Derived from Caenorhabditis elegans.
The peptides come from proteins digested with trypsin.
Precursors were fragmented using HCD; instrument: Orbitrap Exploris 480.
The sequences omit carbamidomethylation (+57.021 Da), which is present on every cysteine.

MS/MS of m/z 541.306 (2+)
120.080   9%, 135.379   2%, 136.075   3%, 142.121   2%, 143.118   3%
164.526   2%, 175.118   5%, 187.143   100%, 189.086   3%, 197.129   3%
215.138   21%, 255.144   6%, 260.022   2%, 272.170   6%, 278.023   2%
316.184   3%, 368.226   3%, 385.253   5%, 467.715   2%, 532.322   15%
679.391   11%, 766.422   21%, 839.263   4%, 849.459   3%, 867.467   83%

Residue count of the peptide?
Residues: 9.

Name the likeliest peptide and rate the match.
TITSFFLPR
Estimated confidence: 99%

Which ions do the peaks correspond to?
187.14 [a(2)], 867.47 [y(7)], 215.14 [b(2)], 766.42 [y(6)], 532.32 [y(4)], 679.39 [y(5)], 120.08 [immonium F], 272.17 [y(2)], 255.14 [y(2)-NH3], 385.25 [y(3)], 175.12 [y(1)], 189.09 [internal TS], 316.18 [b(3)], 197.13 [b(2)-H2O], 368.23 [y(3)-NH3], 849.46 [y(7)-H2O]

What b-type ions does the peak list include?
b2 and b3.

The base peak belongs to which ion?
At m/z 187.143: a(2), corresponding to the first 2 residues (TI), charge 1+, minus CO.

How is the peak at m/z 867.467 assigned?
At m/z 867.467: y(7), corresponding to the last 7 residues (TSFFLPR), charge 1+.

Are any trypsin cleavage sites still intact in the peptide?
Zero missed sites.